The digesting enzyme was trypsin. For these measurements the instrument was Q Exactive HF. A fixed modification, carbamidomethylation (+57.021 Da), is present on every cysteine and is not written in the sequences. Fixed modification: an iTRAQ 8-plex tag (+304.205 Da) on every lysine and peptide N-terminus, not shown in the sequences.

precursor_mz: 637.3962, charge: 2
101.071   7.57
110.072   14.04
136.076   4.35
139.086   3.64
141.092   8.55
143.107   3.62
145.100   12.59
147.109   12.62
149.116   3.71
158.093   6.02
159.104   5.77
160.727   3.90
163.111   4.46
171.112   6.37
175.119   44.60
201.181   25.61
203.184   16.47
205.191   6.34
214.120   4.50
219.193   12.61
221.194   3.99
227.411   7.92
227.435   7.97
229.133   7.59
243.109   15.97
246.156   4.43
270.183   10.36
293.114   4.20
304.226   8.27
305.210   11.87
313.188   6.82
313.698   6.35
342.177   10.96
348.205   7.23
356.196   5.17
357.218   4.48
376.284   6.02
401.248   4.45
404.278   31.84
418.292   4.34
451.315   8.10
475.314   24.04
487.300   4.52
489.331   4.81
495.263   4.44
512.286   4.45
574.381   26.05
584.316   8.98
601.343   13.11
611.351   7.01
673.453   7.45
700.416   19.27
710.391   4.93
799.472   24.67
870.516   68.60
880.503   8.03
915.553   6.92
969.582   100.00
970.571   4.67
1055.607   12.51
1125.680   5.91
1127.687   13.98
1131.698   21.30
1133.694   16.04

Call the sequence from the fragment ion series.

From precursor m/z 637.3962 and charge 2+, the neutral mass comes to 1272.778 Da.

y series, read from the C-terminus, beginning at water plus a proton (19.018):
y1 175.119: +156.101 = R
y2 246.156: +71.037 = A
y4 487.300: +241.144 = a gap that may be L/I + Q (this step gives no order)
y5 601.343: +114.043 = N
y6 700.416: +99.073 = V
y7 799.472: +99.056 = V
y8 870.516: +71.044 = A
From the last y ion up to MH+: 403.27 = V with the terminal +304.21

Beginning at a proton (1.007), read the b ions from the N-terminus:
b1 404.278: +403.271 = V with the terminal +304.21
b2 475.314: +71.036 = A
b3 574.381: +99.067 = V
b4 673.453: +99.072 = V
b6 915.553: +242.100 = a gap that may be N + Q (this step gives no order)
Going from the last b ion to the whole peptide (MH+ minus water): 340.22 = residues not identified by this step

b 915.553 plus y 487.300 differs from the neutral mass plus two protons by 128.06 = Q
b 915.553 plus y 246.156 differs from the neutral mass plus two protons by 113.08 = L/I

This spectrum was matched to VAVVNQIAR, which has a computed mass of 1272.782 Da. The masses do not tell L from I, so that choice is not read from the ladders.

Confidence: very high, 99%
Assignments: 870.516 is y8, 175.119 is y1, 404.278 is b1, 574.381 is b3, 799.472 is y7, 475.314 is b2, 700.416 is y6, 601.343 is y5, 305.210 is cleaved tag, 342.177 is VNQ internal, 270.183 is AVV internal, 584.316 is y5-NH3, 229.133 is y2-NH3, 101.071 is imm Q, 673.453 is b4, 915.553 is b6, 313.188 is VVN internal, 158.093 is y1-NH3, 376.284 is a1, 487.300 is y4, 246.156 is y2